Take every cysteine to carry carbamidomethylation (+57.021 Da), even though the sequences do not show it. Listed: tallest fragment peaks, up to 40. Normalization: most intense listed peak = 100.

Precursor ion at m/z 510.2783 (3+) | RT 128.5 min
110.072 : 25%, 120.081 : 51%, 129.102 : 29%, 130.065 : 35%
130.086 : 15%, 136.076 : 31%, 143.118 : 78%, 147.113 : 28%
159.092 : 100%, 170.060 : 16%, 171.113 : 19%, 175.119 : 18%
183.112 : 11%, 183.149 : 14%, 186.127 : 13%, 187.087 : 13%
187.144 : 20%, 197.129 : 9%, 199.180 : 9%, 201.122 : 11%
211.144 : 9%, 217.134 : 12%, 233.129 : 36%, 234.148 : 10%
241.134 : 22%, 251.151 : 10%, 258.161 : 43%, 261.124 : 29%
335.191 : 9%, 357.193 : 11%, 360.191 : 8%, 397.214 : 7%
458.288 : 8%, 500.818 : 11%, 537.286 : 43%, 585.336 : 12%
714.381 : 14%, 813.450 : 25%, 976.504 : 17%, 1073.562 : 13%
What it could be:
- GLWVPYVEHLTSK, 0.99
Calculated mass: 1527.8086 Da | Intensity explained: 53% | Bond coverage: 10 of 12 | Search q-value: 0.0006 | Source protein: Monensin-resistant homolog 2 (mon-2, Q19338) | Observed mass: 1527.813 Da | Order taken from the database: G1-L2, H9-L10
Peak labels:
Imm-H: 110.072
y1-H2O: 129.102
y1-NH3: 130.086
Imm-Y: 136.076
a2: 143.118
y1: 147.113
b2: 171.113
internal VP: 197.129
internal PY-CO: 233.129
y2: 234.148
internal HL: 251.151
internal PY: 261.124
y3: 335.191
b3: 357.193
internal VPY: 360.191
y9 2+: 537.286
y5: 585.336
y6: 714.381
y7: 813.450
y8: 976.504
y9: 1073.562

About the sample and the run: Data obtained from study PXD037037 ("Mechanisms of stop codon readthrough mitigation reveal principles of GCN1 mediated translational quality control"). The study's record names Caenorhabditis elegans and Homo sapiens. The enzyme used for digestion was trypsin. Instrument: Q Exactive HF (fragmentation by HCD).